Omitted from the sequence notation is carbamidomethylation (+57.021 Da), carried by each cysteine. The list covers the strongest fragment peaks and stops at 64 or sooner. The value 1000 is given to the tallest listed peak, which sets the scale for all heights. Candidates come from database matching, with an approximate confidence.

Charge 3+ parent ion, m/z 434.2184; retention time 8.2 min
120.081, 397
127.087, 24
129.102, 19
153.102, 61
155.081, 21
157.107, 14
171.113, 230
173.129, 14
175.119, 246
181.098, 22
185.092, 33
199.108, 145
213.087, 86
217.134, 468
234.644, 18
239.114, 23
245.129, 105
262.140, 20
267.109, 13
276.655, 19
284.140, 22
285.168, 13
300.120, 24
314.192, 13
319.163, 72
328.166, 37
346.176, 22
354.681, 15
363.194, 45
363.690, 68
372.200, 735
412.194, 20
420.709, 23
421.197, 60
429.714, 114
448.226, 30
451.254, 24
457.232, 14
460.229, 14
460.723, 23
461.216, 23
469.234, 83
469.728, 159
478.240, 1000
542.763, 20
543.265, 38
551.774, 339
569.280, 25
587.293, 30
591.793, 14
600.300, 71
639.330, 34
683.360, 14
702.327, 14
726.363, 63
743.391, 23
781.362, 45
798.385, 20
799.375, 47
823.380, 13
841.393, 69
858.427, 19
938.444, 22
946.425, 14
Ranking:
1. TPFPDSSTHRR - high
Calculated mass: 1299.6320 Da
Intensity explained: 90%
Cleavages seen: 8 of 10
Source protein: Plasminogen activator inhibitor 1 (SERPINE1, P05121)
Protein positions: 200-210
Annotation:
| m/z | ion |
|---|---|
| 120.081 | imm F |
| 157.107 | y1-H2O |
| 171.113 | a2 |
| 175.119 | y1 |
| 181.098 | b2-H2O |
| 185.092 | int(PD-CO) |
| 199.108 | b2 |
| 213.087 | int(PD) |
| 217.134 | int(PF-CO) |
| 234.644 | y3++ |
| 239.114 | int(TH) |
| 245.129 | int(PF) |
| 276.655 | y4-NH3++ |
| 285.168 | y4++ |
| 300.120 | int(PDS) |
| 314.192 | y2-NH3 |
| 319.163 | y8+++ |
| 328.166 | b3-H2O |
| 346.176 | b3 |
| 363.194 | y6-H2O++ |
| 363.690 | y6-NH3++ |
| 372.200 | y6++ |
| 420.709 | y7-H2O++ |
| 421.197 | y7-NH3++ |
| 429.714 | y7++ |
| 451.254 | y3-NH3 |
| 469.234 | y8-H2O++ |
| 469.728 | y8-NH3++ |
| 478.240 | y8++ |
| 543.265 | y9-NH3++ |
| 551.774 | y9++ |
| 591.793 | y10-NH3++ |
| 600.300 | y10++ |
| 639.330 | y5-NH3 |
| 726.363 | y6-NH3 |
| 743.391 | y6 |
| 841.393 | y7-NH3 |
| 858.427 | y7 |
| 938.444 | y8-NH3 |

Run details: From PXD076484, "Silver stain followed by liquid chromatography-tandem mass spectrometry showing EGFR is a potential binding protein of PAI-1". Organism of origin: Homo sapiens. Sample conditions: strain: Panc-1; material: pancreatic ductal adenocarcinoma cells; treatment: pull-down with bait Flag-PAI-1; extract: anti-Flag immunoprecipitate. Proteins were digested with trypsin. Instrument = Q Exactive Plus; fragmentation = HCD.